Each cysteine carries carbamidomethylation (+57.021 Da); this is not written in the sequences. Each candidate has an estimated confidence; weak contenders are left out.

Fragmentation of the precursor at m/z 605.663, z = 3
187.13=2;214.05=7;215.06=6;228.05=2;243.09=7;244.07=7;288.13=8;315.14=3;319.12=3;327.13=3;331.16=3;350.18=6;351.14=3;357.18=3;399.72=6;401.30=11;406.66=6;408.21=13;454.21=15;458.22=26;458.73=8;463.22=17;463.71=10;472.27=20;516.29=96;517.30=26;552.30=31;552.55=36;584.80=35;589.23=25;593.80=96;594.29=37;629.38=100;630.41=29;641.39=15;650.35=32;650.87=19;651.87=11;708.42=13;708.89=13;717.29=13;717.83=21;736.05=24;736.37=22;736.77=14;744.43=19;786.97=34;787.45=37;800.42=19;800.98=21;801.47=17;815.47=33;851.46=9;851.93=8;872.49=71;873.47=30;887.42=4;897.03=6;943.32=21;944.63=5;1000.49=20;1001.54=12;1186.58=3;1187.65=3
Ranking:
1) LEGDRASTLGWIDLLR (confident, 99%)
Modifications: none
Elemental formula: C80H131N23O25
Explained intensity: 57%
Species: Acidithiobacillus caldus
Labelled peaks: {"629.38": "y5", "593.80": "b11++", "516.29": "y4", "872.49": "y7", "584.80": "b11-H2O++", "786.97": "y14++", "815.47": "y6", "650.35": "b12++", "873.47": "y7 M+1", "630.41": "y5 M+1", "517.30": "y4 M+1", "472.27": "b9++", "1000.49": "b10", "463.22": "b9-H2O++", "641.39": "b12-H2O++", "408.21": "y6++", "1001.54": "b10 M+1", "401.30": "y3", "851.46": "y15++", "288.13": "y2", "243.09": "b2", "406.66": "b8-H2O++", "1186.58": "b11", "315.14": "y5++"}

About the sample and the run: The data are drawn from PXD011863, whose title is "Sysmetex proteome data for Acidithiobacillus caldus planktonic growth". Taxonomy: Acidithiobacillus caldus. Sample details: material: planktonic cells. Proteolytic enzyme: trypsin. Which instrument? LTQ Orbitrap Elite. Fragment m/z values are accurate only to about 0.5.